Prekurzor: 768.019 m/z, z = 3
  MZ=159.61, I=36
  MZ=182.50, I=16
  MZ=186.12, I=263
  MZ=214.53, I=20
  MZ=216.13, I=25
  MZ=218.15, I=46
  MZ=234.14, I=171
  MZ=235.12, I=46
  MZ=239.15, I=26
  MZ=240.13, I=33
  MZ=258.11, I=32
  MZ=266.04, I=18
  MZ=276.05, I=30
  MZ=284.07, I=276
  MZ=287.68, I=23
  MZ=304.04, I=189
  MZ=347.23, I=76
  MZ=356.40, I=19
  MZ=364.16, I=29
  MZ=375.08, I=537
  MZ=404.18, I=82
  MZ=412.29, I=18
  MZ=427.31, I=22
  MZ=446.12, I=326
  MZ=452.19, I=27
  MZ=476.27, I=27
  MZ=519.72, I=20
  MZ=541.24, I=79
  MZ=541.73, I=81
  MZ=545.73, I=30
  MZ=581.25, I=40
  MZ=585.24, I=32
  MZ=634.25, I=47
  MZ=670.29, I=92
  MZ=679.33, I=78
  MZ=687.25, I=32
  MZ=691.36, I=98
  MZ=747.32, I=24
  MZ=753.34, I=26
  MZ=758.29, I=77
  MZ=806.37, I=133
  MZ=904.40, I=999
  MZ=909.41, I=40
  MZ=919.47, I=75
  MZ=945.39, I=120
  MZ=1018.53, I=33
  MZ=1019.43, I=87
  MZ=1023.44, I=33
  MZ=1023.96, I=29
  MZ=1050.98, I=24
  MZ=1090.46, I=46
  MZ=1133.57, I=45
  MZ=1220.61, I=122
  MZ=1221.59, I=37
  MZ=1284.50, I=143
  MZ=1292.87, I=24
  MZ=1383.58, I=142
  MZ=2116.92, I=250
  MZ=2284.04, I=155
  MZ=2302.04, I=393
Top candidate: (+57.02)-KANDESNEHSDVIDSQELSK (possible, 60%); or K(+57.02)ANDESNEHSDVIDSQELSK (unlikely, 30%)
Localization is not certain.
Source protein: Osteopontin (SPP1, P10451); Residues: 249-268
Peak identities (first sequence):
ion	m/z
b1	186.12
y2-H2O	216.13
y2	234.14
b2-H2O	239.15
b2-NH3	240.13
y3	347.23
y4	476.27
b9++	541.73
b10++	585.24
b11-NH3++	634.25
y12++	679.33
y6	691.36
y8	919.47
b8	945.39
y9	1018.53
y18++	1023.44
y10	1133.57
y11	1220.61
b11	1284.50
b12	1383.58
y19	2116.92
p	2302.04

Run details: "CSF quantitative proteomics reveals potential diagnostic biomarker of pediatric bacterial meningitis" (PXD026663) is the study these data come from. Taxon: Homo sapiens. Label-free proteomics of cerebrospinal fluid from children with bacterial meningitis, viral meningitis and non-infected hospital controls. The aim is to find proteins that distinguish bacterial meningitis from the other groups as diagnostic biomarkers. Recorded for this sample: material: cerebrospinal fluid. The proteins underwent trypsin digestion. Which instrument? Q Exactive. Charge deconvolution was applied to those fragments whose charge was readable.